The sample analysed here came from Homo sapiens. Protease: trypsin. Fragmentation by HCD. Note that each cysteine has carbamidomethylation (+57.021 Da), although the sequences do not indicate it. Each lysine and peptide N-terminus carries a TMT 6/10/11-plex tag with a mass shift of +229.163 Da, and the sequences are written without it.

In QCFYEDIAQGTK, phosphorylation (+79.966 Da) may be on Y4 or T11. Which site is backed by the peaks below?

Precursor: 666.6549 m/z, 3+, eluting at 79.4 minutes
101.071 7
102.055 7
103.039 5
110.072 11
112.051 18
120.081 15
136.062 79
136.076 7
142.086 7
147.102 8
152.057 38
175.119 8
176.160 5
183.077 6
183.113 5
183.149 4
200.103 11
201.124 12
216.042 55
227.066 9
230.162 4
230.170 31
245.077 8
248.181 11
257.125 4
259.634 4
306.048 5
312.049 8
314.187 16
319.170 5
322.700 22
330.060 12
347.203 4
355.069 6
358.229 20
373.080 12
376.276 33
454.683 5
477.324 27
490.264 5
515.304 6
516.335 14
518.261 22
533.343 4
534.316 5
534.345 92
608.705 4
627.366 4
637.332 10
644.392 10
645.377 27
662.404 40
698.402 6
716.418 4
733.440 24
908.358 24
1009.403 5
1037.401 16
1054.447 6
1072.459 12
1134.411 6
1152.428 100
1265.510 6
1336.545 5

The site turns out to be Y4: QCFY[Phospho]EDIAQGTK. Fits Y4, not T11: y3 at 534.345, y4 at 662.404 and b6 at 1152.428.

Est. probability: 99%
Fragment annotation:
101.071: imm. Q
102.055: imm. E
120.081: imm. F
136.076: imm. Y
200.103: int AQ
216.042: imm. Y(ph)
227.066: int ED-H2O
230.162: y2-H2O^2+
230.170: intact tag
245.077: int ED
257.125: int AQG
322.700: y4-H2O^2+
355.069: int Y[Phospho]E-H2O
358.229: b1
373.080: int Y[Phospho]E
376.276: y1
477.324: y2
490.264: a2
516.335: y3-H2O
518.261: b2
534.345: y3
637.332: a3
644.392: y4-H2O
645.377: y4-NH3
662.404: y4
716.418: y5-NH3
733.440: y5
908.358: b4
1009.403: a5
1037.401: b5
1134.411: b6-H2O
1152.428: b6
1265.510: b7
1336.545: b8